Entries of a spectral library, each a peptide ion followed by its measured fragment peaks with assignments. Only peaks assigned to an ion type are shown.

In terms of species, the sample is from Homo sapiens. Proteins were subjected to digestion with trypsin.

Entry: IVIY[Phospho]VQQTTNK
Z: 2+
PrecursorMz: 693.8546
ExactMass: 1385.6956
mass_to_charge: [587.779, 588.281, 637.307, 668.335, 719.367, 818.433, 1044.450, 1061.473, 1174.555]
relInt: [662, 836, 271, 117, 201, 170, 113, 521, 999]
ion: ["y9²⁺", "y9²⁺ 13C", "y10²⁺", "b5", "y6", "y7", "y8-NH3", "y8", "y9"]
Chance of being right: 99%

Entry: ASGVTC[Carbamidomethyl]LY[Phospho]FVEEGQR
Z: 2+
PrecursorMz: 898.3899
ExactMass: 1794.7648
mass_to_charge: [360.203, 416.215, 471.233, 618.291, 664.219, 689.335, 690.789, 717.352, 732.803, 741.303, 741.806, 854.355, 864.424, 889.885, 1107.454, 1108.454, 1220.530, 1380.571, 1481.611, 1795.772]
relInt: [61, 25, 20, 24, 24, 21, 40, 44, 23, 28, 44, 27, 107, 62, 31, 33, 51, 32, 43, 999]
ion: ["y3", "b5", "y4-H2O", "y5", "C[Carbamidomethyl]LY[Phospho]F internal", "b7", "y10²⁺", "y6", "y11-NH3²⁺", "y11²⁺", "y11²⁺ 13C", "y14-NH3²⁺", "y7", "parent-NH3²⁺", "y8", "y8 13C", "y9", "y10", "y11", "parent"]
Chance of being right: 99%

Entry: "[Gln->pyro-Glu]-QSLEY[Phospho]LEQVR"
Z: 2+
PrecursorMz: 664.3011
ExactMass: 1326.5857
mass_to_charge: [402.243, 423.189, 441.196, 499.715, 500.222, 531.290, 644.377, 684.233, 797.304, 887.404, 1016.444]
relInt: [109, 69, 144, 96, 292, 626, 999, 347, 184, 298, 224]
ion: ["y3", "b4-H2O", "b4", "y7-H2O²⁺", "y7-NH3²⁺", "y4", "y5", "b5", "b6", "y6", "y7"]
Chance of being right: 99%

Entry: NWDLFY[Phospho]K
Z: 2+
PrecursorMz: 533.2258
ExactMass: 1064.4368
mass_to_charge: [273.137, 399.133, 416.156, 524.713, 537.209, 650.290, 765.328, 902.327, 951.415]
relInt: [90, 54, 60, 96, 525, 468, 999, 63, 72]
ion: ["a2", "b3-NH3", "b3", "parent-NH3²⁺", "y3", "y4", "y5", "b6-NH3", "y6"]
Chance of being right: 98%

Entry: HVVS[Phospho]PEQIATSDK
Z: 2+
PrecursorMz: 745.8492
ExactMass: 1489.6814
mass_to_charge: [405.226, 450.216, 472.254, 485.724, 677.311, 696.857, 857.357, 872.455, 988.494, 1057.506, 1155.494, 1156.598, 1254.564, 1490.691]
relInt: [34, 28, 24, 41, 34, 208, 46, 36, 35, 33, 23, 25, 106, 999]
ion: ["b4-H3PO4", "y4", "b9-H3PO4²⁺", "b8²⁺", "y12²⁺", "parent-H3PO4²⁺", "b7", "b8-H3PO4", "y9", "y10-H3PO4", "y10", "y11-H3PO4", "y11", "parent"]
Chance of being right: 99%